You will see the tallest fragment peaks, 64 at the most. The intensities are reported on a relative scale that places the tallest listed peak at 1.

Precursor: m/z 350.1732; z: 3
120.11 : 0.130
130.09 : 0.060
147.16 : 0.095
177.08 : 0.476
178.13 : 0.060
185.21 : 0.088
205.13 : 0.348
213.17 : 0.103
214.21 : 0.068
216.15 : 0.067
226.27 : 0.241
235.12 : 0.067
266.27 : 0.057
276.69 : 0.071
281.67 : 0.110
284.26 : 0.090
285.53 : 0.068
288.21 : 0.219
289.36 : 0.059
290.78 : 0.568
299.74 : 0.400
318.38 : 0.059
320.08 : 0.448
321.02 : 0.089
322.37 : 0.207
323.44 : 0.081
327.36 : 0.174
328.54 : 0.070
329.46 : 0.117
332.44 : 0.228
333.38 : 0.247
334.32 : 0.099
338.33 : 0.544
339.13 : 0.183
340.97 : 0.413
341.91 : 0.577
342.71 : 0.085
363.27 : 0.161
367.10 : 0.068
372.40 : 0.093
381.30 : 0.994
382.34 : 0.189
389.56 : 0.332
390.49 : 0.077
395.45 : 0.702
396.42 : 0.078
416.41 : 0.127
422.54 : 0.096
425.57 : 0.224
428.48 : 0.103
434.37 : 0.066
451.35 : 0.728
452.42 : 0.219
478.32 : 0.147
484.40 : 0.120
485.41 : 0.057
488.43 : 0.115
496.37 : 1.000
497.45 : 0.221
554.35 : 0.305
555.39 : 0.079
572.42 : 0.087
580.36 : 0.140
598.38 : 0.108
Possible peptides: {"EHTTEYLR": "85%", "anything else": "15%"}
Modifications: none
Chemical formula: C45H69N13O16
Mass error: -0.7 ppm
Explained intensity: 30%
Cleavages seen: 4 of 7
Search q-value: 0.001
Source protein: Asparagine--tRNA ligase (asnS, Q6MUF2)
Position in protein: 107-114
Residues the ladder does not order: E1-T3, L7-R8
Marked peaks: {"b4-H2O²⁺ or y3²⁺": 226.27, "b4²⁺": 235.12, "y2": 288.21, "y4²⁺": 290.78, "b5²⁺": 299.74, "y5²⁺": 340.97, "b6²⁺": 381.30, "y3": 451.35, "y3 isotope": 452.42, "y4": 580.36, "b5": 598.38}

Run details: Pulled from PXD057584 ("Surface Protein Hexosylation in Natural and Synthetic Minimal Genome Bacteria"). Species in the dataset: Mycoplasmoides genitalium G37 and Mycoplasma mycoides subsp. capri str. GM12. Sample details: strain: JCVI-Syn3A; material: membrane-enriched cell fraction; genotype: synthetic minimal genome; medium: SP4 medium with 3 mg/mL maltose; time: stationary phase; extract: trypsin/Lys-C digest, C18 cleanup. Digestion protease: trypsin. The instrument was LTQ Orbitrap Velos Pro. Low-resolution MS/MS; allow 0.5 m/z on fragment masses.